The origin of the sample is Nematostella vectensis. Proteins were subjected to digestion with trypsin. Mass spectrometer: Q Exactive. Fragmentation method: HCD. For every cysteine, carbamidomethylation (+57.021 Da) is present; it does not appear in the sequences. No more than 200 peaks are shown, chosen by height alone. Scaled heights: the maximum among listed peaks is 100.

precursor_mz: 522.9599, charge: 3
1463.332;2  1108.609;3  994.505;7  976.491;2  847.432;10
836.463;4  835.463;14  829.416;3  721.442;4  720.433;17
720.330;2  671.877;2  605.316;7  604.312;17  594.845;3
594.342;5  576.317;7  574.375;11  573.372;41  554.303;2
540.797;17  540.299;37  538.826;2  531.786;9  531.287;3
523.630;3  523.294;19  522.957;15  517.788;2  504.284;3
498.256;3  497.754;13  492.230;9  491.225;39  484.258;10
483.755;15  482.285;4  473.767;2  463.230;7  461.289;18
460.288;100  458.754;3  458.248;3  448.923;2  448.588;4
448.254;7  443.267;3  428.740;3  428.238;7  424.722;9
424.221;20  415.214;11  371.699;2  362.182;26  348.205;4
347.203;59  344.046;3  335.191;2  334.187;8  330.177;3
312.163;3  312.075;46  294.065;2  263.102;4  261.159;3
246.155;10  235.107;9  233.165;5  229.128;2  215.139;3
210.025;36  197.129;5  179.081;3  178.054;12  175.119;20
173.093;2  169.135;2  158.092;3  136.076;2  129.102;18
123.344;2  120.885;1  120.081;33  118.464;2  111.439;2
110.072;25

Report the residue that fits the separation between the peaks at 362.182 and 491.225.
Difference 129.043, in line with glutamate (E) (residue mass 129.043).

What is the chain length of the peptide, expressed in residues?
13 amino acid residues.

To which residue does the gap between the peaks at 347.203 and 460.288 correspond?
Peak-to-peak difference 113.085; matches leucine or isoleucine (L/I), residue mass 113.084.

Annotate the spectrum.
y1 +R: 175.119
y2 +A: 246.155
y3 +T: 347.203
y4 +I: 460.288
y5 +L: 573.372
y6 +F: 720.433
y7 +D: 835.463
y8++ +K: 482.285
y9++ +I: 538.826
y11++ +HE: 671.877
y11+++: 448.254
b3 +[Gln->pyro-Glu]-QIH: 362.182
b4 +E: 491.225
b5 +I: 604.312
b7 +KD: 847.432
b7++: 424.221
b8 +F: 994.505
b8++: 497.754
y1-NH3: 158.092
y2-NH3: 229.128
y3-NH3: 330.177
y8-NH3++: 473.767
y10-H2O++: 594.342
b7-H2O: 829.416
b7-H2O++: 415.214
b8-H2O: 976.491
a2: 197.129
a3: 334.187
a4: 463.230
a5: 576.317
precursor+++: 522.957
TA internal: 173.093
IT internal: 215.139
FL-CO internal: 233.165
DF-CO internal: 235.107
FL internal: 261.159
DF internal: 263.102
IKDF internal: 504.284
H immonium: 110.072
F immonium: 120.081
a3 M+1: 335.191
y3 M+1: 348.205
b7++ M+1: 424.722
y11+++ M+1: 448.588
y11+++ M+2: 448.923
y4 M+1: 461.289
b4 M+1: 492.230
b8++ M+1: 498.256
precursor+++ M+1: 523.294
precursor+++ M+2: 523.630
y5 M+1: 574.375
y10-H2O++ M+1: 594.845
b5 M+1: 605.316
y6 M+1: 721.442
y7 M+1: 836.463

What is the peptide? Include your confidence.
[Gln->pyro-Glu]-QIHEIKDFLITAR
Confidence in the match: 0.99